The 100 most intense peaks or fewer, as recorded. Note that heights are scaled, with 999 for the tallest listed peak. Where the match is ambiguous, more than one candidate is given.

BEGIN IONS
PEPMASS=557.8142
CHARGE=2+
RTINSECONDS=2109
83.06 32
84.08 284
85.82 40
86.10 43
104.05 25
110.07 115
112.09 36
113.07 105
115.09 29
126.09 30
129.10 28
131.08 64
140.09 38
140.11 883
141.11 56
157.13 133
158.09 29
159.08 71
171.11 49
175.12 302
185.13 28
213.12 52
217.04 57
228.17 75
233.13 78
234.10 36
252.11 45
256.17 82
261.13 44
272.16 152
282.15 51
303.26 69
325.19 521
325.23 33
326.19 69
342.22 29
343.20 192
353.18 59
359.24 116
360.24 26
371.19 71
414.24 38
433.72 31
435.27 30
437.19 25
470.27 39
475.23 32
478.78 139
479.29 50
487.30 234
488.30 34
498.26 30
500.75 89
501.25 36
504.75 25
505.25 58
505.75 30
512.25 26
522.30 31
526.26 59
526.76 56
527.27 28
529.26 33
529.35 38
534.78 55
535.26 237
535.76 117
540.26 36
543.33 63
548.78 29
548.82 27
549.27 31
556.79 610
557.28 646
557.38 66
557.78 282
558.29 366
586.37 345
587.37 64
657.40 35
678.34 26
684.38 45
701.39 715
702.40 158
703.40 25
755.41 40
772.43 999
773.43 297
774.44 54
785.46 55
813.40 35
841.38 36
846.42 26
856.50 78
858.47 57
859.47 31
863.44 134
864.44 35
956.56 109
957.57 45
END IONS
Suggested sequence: ASK[Propionyl]ADVQK[Propionyl]R (confidence 0.90)
Mods: propionylation on K3 and propionylation on K8
Theoretical neutral mass: 1113.6142 Da
Matched intensity: 46%
Bond coverage: 8 of 8
Measured neutral mass: 1113.614 Da
Order not shown by the fragments: none
Explained peaks: 112.09 immonium R-NH3 | 131.08 a2 | 158.09 y1-NH3 | 159.08 b2 | 175.12 y1 | 228.17 internal-K[Propionyl]A-CO | 256.17 internal-K[Propionyl]A | 272.16 internal-SK[Propionyl] | 325.19 b3-H2O | 326.19 b3-H2O M+1 | 342.22 y2-NH3 | 343.20 b3 | 359.24 y2 | 360.24 y2 M+1 | 371.19 internal-K[Propionyl]AD | 414.24 b4 | 470.27 y3-NH3 | 478.78 y7^2+ | 479.29 y7^2+ M+1 | 487.30 y3 | 522.30 y8^2+ | 529.26 b5 | 586.37 y4 | 587.37 y4 M+1 | 684.38 y5-NH3 | 701.39 y5 | 702.40 y5 M+1 | 703.40 y5 M+2 | 755.41 y6-NH3 | 772.43 y6 | 773.43 y6 M+1 | 774.44 y6 M+2 | 956.56 y7 | 957.57 y7 M+1

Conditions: The origin of the sample is Homo sapiens. Recorded for this sample: strain: U2OS; material: cells (histone gel bands from total extract). Protease used: trypsin. Fragmentation by HCD; spectra measured on Q Exactive HF.